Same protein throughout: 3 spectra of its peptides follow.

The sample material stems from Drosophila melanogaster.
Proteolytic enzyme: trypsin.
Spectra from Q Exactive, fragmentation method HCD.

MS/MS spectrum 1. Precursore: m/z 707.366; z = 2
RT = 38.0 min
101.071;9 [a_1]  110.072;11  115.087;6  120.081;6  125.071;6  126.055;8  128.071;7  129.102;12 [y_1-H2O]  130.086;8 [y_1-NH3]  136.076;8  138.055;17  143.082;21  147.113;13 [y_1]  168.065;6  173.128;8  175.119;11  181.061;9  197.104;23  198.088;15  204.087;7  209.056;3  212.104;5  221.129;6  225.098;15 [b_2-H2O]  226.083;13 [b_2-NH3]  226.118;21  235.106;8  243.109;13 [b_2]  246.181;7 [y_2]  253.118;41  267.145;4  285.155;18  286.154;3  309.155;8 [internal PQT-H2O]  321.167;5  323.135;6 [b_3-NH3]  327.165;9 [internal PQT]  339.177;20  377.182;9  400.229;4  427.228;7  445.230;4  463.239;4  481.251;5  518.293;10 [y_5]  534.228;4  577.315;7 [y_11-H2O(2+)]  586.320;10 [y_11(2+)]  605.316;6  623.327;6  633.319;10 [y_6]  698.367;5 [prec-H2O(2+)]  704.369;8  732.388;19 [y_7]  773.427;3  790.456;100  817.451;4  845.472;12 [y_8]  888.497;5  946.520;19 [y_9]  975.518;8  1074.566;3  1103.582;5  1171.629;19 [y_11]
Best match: QNPQTIVDNSAVK (highly likely)

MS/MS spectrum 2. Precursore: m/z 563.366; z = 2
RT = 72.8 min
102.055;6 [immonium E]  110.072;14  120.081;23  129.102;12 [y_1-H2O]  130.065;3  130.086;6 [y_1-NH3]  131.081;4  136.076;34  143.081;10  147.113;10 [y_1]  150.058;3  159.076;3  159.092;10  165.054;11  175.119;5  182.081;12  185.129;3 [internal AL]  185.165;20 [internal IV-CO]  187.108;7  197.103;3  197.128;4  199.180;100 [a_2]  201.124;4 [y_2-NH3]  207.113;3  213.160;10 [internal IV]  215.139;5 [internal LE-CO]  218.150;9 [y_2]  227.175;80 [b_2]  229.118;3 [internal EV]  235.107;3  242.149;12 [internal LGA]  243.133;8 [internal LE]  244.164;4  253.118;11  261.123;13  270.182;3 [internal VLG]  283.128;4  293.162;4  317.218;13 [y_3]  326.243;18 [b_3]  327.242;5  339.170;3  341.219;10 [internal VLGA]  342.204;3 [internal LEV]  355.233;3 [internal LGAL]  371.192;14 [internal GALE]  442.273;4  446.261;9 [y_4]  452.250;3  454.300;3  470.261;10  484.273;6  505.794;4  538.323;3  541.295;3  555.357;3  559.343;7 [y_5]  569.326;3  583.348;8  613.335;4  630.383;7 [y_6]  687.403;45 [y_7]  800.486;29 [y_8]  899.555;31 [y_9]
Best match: LIVLGALEVAK (almost certain)

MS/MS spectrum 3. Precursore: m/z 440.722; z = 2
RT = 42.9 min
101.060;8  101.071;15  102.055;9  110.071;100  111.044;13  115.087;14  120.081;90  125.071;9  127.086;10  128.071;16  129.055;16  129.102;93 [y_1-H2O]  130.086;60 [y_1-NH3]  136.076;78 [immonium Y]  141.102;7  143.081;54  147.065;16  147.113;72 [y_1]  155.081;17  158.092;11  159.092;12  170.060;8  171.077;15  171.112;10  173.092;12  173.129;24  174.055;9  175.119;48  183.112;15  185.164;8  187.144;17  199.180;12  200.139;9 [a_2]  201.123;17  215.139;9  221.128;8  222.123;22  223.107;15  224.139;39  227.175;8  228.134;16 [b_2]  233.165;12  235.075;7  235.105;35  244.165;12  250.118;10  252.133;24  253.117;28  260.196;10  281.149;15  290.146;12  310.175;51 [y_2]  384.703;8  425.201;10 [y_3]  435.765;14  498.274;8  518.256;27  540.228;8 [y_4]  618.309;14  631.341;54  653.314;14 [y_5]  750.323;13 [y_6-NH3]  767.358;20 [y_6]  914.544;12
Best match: INLDDYK (highly likely)

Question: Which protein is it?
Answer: Probable ATP-dependent RNA helicase kurz (kz, O46072).

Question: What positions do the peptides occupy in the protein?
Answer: QNPQTIVDNSAVK (12-24), INLDDYK (564-570), LIVLGALEVAK (771-781).

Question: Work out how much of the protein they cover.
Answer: 31 of 1192 residues; coverage 3%.